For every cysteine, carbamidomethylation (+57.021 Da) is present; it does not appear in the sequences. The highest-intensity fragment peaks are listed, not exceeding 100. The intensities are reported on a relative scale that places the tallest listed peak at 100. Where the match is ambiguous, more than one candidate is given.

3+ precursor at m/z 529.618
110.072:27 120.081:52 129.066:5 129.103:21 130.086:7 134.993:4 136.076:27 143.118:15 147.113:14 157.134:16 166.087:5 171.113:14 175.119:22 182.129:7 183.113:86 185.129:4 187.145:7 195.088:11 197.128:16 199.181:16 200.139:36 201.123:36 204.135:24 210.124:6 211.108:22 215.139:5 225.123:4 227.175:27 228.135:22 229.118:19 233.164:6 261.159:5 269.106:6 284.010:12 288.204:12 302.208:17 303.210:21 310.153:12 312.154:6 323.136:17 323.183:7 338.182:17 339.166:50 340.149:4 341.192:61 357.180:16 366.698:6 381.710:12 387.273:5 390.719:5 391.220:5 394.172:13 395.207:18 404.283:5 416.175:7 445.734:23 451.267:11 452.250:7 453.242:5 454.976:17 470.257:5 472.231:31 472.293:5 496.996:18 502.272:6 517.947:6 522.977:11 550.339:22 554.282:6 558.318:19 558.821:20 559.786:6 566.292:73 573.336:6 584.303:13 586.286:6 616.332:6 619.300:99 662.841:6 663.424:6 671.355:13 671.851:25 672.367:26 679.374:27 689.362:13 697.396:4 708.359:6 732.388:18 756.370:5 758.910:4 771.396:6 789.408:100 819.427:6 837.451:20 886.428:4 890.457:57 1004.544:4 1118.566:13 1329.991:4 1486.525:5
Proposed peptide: QVQLDLTGIFMHGK
P(correct): 0.99
Mods: none
Calculated monoisotopic mass: 1585.8286 Da
Protein match: Pre-mRNA-processing-splicing factor 8 (PRPF8, Q6P2Q9)
Protein's organism: Homo sapiens
Residues whose order the peaks leave open: Q1-V2
Peak annotations: y1 (147.113); y2 (204.135); y3 (341.192); y4 (472.231); y5 (619.300); y5 2+ (310.153); y6 (732.388); y6 2+ (366.698); y7 (789.408); y7 2+ (395.207); y8 (890.457); y8 2+ (445.734); y9 2+ (502.272); y10 (1118.566); y10 2+ (559.786); y11 2+ (616.332); b2 (228.135); b5 (584.303); b6 (697.396); y1-H2O (129.103); y1-NH3 (130.086); y3-H2O (323.183); y12-H2O 2+ (671.355); y12-NH3 2+ (671.851); b2-H2O (210.124); b2-NH3 (211.108); b3-H2O (338.182); b3-NH3 (339.166); b4-H2O (451.267); b4-NH3 (452.250); b5-H2O (566.292); b6-H2O (679.374); b8-H2O (837.451); a2 (200.139); GI-CO internal (143.118); GI internal (171.113); LT-CO internal (187.145); HG internal (195.088); LT-H2O internal (197.128); LD-CO internal (201.123); LT internal (215.139); LD internal (229.118); IF-CO internal (233.164); IF internal (261.159); MH internal (269.106); QLD internal (357.180); FMH internal (416.175); QLDL internal (470.257); imm H (110.072); imm F (120.081)

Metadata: The sample material stems from Homo sapiens. Note that fragmentation was by HCD.